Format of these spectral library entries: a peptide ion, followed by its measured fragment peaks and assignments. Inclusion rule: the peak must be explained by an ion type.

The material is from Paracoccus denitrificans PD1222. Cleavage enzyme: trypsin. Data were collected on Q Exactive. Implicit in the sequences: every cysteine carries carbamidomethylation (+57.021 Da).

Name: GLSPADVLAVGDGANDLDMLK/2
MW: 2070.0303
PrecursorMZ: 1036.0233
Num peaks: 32
143.118 50 a2
147.113 53 y1
169.097 53 int PA
171.113 39 b2
240.135 45 b3-H2O
260.197 34 y2
284.124 446 int PAD
355.198 140 b4
371.158 135 int SPAD
383.193 273 int PADV
391.237 75 y3
426.237 40 b5
496.277 169 int PADVL
506.259 65 y4
523.253 124 b6-H2O
567.315 166 int PADVLA
619.347 68 y5
622.323 191 b7-H2O
640.331 191 b7
734.377 55 y6
735.400 64 b8-H2O
753.412 125 b8
824.454 122 b9
976.483 339 y9
1091.506 214 y10
1131.497 44 y11-NH3
1148.523 999 y11
1247.603 406 y12
1318.635 467 y13
1320.620 66 b15-NH3
1431.724 290 y14
1530.801 45 y15
Estimated probability: 0.99

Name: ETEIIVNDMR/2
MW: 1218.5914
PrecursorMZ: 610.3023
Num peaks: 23
86.097 999 L/I immonium
102.056 334 a1
112.088 48 R-NH3 immonium
158.093 67 y1-NH3
175.119 355 y1
185.165 46 int IV-CO
203.102 141 a2
213.088 249 b2-H2O
213.161 29 int IV
215.140 111 int EI-CO
231.097 188 b2
243.134 104 int EI
306.160 576 y2
342.130 352 b3-H2O
344.181 30 int TEI
360.140 213 b3
455.216 119 b4-H2O
473.227 44 b4
535.233 186 y4
634.298 663 y5
747.383 756 y6
860.468 232 y7
989.500 125 y8
Estimated probability: 0.99

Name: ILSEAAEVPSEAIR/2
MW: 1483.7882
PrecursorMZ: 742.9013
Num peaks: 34
143.082 27 int AA
175.119 100 y1
189.087 35 int SE-CO
199.071 27 int SE-H2O
199.181 501 a2
201.087 200 int EA
201.123 62 int LS
217.082 138 int SE
227.175 307 b2
270.108 52 int SEA-H2O
272.125 65 int EAA
288.119 227 int SEA
296.197 62 b3-H2O
312.155 44 int LSE-H2O
314.208 87 b3
330.167 42 int LSE
359.156 90 int SEAA
359.240 65 y3
371.192 30 int AAEV
401.205 130 int LSEA
443.248 31 b4
486.294 31 a5
496.279 39 b5-H2O
514.290 31 b5
655.340 39 y6-NH3
672.368 999 y6
714.367 31 b7
771.436 373 y7
882.467 28 y8-H2O
900.479 398 y8
971.516 489 y9
1042.553 319 y10
1171.596 126 y11
1258.629 440 y12
Estimated probability: 0.99

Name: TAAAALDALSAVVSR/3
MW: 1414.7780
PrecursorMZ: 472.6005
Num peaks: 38
115.087 64 int AA-CO
131.082 108 int SA-CO
143.082 113 int AA
145.097 446 a2
157.134 86 int AL-CO
159.077 108 int SA
173.092 376 b2
175.119 241 y1
185.129 42 int AL
214.119 147 int AAA
226.119 142 b3-H2O
229.118 50 int LD
244.129 162 b3
245.125 99 y2-NH3
258.147 55 int SAV
262.151 159 y2
285.157 48 int AAAA
297.157 49 b4-H2O
300.156 80 int ALD
315.167 104 b4
344.193 58 y3-NH3
361.220 385 y3
368.193 102 b5-H2O
371.193 75 int AALD
386.203 135 b5
460.289 473 y4
481.277 44 b6-H2O
499.288 56 b6
531.326 421 y5
596.307 78 b7-H2O
600.351 46 y6-H2O
614.316 206 b7
618.358 999 y6
667.339 74 b8-H2O
685.353 93 b8
731.442 117 y7
802.481 72 y8
917.510 88 y9
Estimated probability: 0.99

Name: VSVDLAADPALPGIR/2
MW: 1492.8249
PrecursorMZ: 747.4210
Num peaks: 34
143.118 16 int GI-CO
155.082 14 int PG
159.113 75 a2
169.097 54 b2-H2O
171.113 18 int GI
175.119 110 y1
185.129 38 int LA
187.108 159 b2
201.123 51 int DL-CO
215.104 16 int VD
229.120 80 int DL
258.109 17 int AAD
268.167 77 b3-H2O
284.125 18 int ADP
300.156 88 int DLA
302.135 154 int SVD
328.188 36 int VDL
371.193 38 int DLAA
383.193 14 b4-H2O
397.208 121 int DPAL
399.225 20 int VDLA
401.204 120 b4
415.221 74 int SVDL
425.252 57 y4-NH3
442.278 279 y4
496.276 36 b5-H2O
514.289 12 b5
555.361 22 y5
723.452 999 y7
838.478 154 y8
909.517 233 y9
980.552 255 y10
1093.628 55 y11
1208.657 86 y12
Estimated probability: 0.99

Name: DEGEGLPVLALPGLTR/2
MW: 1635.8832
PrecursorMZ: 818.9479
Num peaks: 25
143.118 25 int GL-CO
169.134 27 int PV-CO
171.113 15 int GL
175.119 72 y1
187.071 54 int EG
197.128 56 int PV
217.083 22 a2
244.093 111 int GEG
245.077 89 b2
302.098 61 b3
310.212 17 int LPV
381.251 44 int PVLA
470.153 21 b5-H2O
488.162 24 b5
494.331 17 int PVLAL
526.296 15 y5-NH3
543.325 187 y5
573.251 63 a6
583.233 28 b6-H2O
601.251 44 b6
656.408 87 y6
727.447 133 y7
840.530 112 y8
1036.652 999 y10
1206.752 55 y12
Estimated probability: 0.99